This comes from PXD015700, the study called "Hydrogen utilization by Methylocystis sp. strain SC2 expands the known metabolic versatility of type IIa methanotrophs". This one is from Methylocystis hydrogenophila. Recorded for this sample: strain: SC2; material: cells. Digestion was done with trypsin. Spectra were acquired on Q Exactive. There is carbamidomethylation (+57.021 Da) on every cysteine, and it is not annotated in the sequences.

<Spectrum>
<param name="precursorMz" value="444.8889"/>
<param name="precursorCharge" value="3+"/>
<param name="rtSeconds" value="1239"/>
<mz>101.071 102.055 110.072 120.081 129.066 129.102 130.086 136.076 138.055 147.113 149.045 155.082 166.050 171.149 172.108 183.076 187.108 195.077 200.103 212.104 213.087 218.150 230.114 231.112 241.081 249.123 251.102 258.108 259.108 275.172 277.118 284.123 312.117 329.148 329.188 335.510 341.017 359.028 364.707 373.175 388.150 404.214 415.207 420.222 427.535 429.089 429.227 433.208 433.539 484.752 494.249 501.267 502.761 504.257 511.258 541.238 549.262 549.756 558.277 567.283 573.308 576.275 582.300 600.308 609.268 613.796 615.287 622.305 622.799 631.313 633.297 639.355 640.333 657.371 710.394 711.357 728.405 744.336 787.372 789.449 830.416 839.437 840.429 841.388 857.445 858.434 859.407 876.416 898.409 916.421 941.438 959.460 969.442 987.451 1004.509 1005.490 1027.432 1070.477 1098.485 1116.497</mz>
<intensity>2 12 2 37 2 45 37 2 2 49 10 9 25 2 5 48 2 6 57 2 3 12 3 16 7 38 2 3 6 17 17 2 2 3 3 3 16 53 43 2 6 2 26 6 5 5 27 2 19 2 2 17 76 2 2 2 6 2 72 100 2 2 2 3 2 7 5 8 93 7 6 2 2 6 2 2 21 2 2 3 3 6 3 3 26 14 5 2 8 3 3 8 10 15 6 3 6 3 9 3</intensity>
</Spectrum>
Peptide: AQEFEARPEGAK
Reliability: 0.99
Also possible: none
Mods: none; Elemental formula: C57H89N17O20; Share of listed intensity explained: 72%; Bonds covered: 11 of 11; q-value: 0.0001; Protein match: Trigger factor (tig, A0A3G8M2I2); Observed mass: 1331.645 Da; Order not fixed by the main ion series: none
What each peak is:
- 101.071: imm Q
- 102.055: imm E
- 120.081: imm F
- 129.066: GA internal
- 129.102: y1-H2O
- 130.086: y1-NH3
- 147.113: y1
- 172.108: a2
- 183.076: b2-NH3
- 200.103: b2
- 218.150: y2
- 230.114: QE-CO internal
- 249.123: EF-CO internal
- 258.108: QE internal
- 259.108: EF-H2O internal
- 275.172: y3
- 277.118: EF internal
- 284.123: PEG internal
- 312.117: b3-NH3
- 329.148: b3
- 329.188: y6^2
- 335.510: y9^3
- 364.707: y7^2
- 404.214: y4
- 420.222: y8-H2O^2
- 429.227: y8^2
- 494.249: y9-NH3^2
- 501.267: y5
- 502.761: y9^2
- 504.257: FEAR internal
- 558.277: y10-H2O^2
- 567.283: y10^2
- 622.305: y11-H2O^2
- 622.799: y11-NH3^2
- 631.313: y11^2
- 639.355: y6-H2O
- 657.371: y6
- 710.394: y7-H2O
- 728.405: y7
- 839.437: y8-H2O
- 840.429: y8-NH3
- 857.445: y8
- 1004.509: y9
- 1098.485: b10-NH3